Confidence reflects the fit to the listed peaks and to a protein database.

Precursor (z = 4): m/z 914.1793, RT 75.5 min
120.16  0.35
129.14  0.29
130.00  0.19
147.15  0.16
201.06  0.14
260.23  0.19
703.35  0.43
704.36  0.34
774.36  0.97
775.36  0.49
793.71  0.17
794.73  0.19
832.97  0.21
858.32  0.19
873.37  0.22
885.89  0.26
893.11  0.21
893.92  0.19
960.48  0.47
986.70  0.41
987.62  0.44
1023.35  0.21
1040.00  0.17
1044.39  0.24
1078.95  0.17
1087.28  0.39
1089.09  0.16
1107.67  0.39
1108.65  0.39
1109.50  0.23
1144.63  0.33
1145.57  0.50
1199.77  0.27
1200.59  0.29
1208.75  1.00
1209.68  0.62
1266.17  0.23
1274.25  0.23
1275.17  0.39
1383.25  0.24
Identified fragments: 147.15 = y1 +K, 260.23 = y2 +L, 703.35 = y6, 774.36 = y7 +A, 873.37 = y8 +V, 960.48 = y9 +S, 1107.67 = y10 +F, 793.71 = b13++, 986.70 = b16++ +EEE, 1087.28 = b18++ +AE, 1144.63 = b19++ +D, 1208.75 = b21++ +AG, 1274.25 = b22++ +M, 129.14 = y1-H2O, 1199.77 = b21-H2O++, 858.32 = a8 or b14++, 120.16 = Imm-F, 775.36 = y7 13C
Peptide: IADKELTDRNWDQEEEAEDAGMFSVASQEVLK (highly likely)
Mods: none; Formula: C155H241N41O59S; Theoretical neutral mass: 3652.6839 Da; Bond coverage: 12 of 31; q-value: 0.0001; Organism: Xenopus laevis; Observed mass: 3652.688 Da; Residues whose order the peaks leave open: I1-Q13, A17-E18, A20-G21, S27-V30

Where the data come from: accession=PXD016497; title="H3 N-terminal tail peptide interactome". The specimen is from Xenopus laevis. Streptavidin beads carrying biotinylated H3.3 tail peptides incubated with interphase or mitotic egg extracts, washed, on-bead trypsin/LysC digestion, C18 StageTip desalting; RSLCnano nanoLC coupled to an Orbitrap Fusion Tribrid; Sequest HF search (Proteome Discoverer). Conditions of this sample: material: egg extract; extract: biotinylated H3.3 N-terminal tail peptide pull-down, streptavidin beads. The proteins were cleaved with trypsin. Frag. method: HCD. Fragments were measured at unit resolution, so match them within 0.5 m/z.